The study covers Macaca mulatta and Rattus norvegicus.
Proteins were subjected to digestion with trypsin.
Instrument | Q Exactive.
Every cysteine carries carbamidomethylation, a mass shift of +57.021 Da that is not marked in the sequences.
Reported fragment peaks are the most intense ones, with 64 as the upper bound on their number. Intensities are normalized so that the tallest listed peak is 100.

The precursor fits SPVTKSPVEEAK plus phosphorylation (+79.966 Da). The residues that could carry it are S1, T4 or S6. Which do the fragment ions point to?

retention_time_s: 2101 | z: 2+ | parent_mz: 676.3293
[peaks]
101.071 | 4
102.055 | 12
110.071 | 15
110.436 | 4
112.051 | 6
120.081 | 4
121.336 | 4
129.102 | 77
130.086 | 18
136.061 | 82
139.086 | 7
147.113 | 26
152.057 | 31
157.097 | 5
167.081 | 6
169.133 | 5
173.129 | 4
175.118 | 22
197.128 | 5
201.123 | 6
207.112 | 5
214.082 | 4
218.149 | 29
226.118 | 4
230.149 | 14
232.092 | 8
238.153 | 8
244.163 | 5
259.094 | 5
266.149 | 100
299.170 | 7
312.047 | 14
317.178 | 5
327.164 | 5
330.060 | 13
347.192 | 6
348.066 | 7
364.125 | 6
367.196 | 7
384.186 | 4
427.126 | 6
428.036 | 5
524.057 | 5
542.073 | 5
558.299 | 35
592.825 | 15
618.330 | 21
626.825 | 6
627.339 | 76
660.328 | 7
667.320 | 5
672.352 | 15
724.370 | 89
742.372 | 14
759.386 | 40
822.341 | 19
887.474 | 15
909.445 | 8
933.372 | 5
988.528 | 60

It is S1, and not T4, that fits b3 at 364.125, y11²⁺ at 592.825 and y9 at 988.528. The observation of y7 at 759.386, y8 at 887.474 and y9 at 988.528 is consistent with S1 and inconsistent with S6. The site is S1, and the peptide is written S[+79.9663]PVTKSPVEEAK.

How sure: 99%
Fragment matches: 266.149 is b3-H3PO4, 129.102 is y1-H2O, 627.339 is precursor-H3PO4²⁺, 988.528 is y9, 759.386 is y7, 218.149 is y2, 147.113 is y1, 130.086 is y1-NH3, 887.474 is y8, 672.352 is y6, 592.825 is y11²⁺, 230.149 is int TK, 102.055 is immonium E, 367.196 is b4-H3PO4, 167.081 is b2-H3PO4, 201.123 is y2-NH3, 364.125 is b3, 347.192 is y3, 259.094 is int EE, 197.128 is int PV, 667.320 is precursor-H2O²⁺, 169.133 is int PV-CO